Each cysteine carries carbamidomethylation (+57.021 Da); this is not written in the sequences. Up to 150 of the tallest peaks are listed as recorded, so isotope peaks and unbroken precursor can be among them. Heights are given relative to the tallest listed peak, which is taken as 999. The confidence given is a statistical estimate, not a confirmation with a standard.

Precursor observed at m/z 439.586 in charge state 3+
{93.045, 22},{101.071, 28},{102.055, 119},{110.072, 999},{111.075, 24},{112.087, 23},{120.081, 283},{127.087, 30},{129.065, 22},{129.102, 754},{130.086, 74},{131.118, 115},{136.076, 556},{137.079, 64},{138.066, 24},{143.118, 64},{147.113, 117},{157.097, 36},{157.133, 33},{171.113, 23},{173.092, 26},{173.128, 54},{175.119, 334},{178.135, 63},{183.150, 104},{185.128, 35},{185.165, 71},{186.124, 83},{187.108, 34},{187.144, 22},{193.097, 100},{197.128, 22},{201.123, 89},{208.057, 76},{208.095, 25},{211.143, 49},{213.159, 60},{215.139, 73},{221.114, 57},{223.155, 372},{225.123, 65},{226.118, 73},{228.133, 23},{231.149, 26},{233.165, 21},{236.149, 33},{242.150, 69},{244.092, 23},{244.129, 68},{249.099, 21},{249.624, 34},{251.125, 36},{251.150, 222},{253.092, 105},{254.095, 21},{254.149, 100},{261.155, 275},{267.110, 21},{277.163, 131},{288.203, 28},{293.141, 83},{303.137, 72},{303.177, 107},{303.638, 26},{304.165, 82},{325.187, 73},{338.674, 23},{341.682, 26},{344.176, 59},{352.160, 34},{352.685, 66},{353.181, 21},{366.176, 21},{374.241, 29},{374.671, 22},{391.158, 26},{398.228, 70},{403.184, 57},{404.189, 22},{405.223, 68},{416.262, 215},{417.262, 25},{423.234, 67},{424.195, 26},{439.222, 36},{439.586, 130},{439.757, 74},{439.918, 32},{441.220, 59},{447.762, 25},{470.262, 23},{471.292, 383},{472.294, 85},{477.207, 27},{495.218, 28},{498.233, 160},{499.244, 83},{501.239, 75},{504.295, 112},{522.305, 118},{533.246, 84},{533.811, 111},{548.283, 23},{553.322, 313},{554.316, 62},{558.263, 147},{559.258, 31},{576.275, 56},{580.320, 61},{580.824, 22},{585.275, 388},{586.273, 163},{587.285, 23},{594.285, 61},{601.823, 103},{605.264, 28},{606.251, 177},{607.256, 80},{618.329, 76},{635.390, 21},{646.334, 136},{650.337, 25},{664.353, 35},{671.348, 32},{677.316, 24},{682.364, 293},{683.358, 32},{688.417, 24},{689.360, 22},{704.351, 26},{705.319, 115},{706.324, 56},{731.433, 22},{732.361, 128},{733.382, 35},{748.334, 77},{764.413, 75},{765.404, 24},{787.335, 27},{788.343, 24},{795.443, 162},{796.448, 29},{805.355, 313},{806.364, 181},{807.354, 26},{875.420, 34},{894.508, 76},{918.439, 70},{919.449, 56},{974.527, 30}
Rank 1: HIATVIEHIQR - 99%
Modified residues: none; Elemental formula: C58H97N19O16; Matched intensity: 32%; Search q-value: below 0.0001; Observed mass: 1315.736 Da
Ions assigned: 101.071 is imm Q | 102.055 is imm E | 110.072 is imm H | 111.075 is imm H isotope | 112.087 is imm R-17 | 175.119 is y1 | 223.155 is a2 | 251.150 is b2 | 277.163 is y4^2+ | 303.177 is y2 | 341.682 is y5^2+ | 398.228 is y6^2+ | 405.223 is b4-18 | 416.262 is y3 | 417.262 is y3 isotope | 423.234 is b4 | 439.586 is p^3+ | 439.918 is p^3+ isotope | 447.762 is y7^2+ | 504.295 is b5-18 | 522.305 is b5 | 533.811 is y9^2+ | 553.322 is y4 | 635.390 is b6 | 664.353 is y5-18 | 682.364 is y5 | 795.443 is y6 | 796.448 is y6 isotope | 894.508 is y7

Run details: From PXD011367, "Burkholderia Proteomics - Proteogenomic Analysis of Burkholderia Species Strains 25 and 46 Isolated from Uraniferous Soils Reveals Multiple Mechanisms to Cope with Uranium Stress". Sample organism: Burkholderia sp. H5.7(2011). Experimental condition: strain: SRS-46; genome: SAMN08567954; material: cells; treatment: uranyl nitrate; dose: 1000 µM uranium; time: 1 day; medium: 4 M medium with 0.04% yeast extract. Digested with trypsin. The instrument was Q Exactive.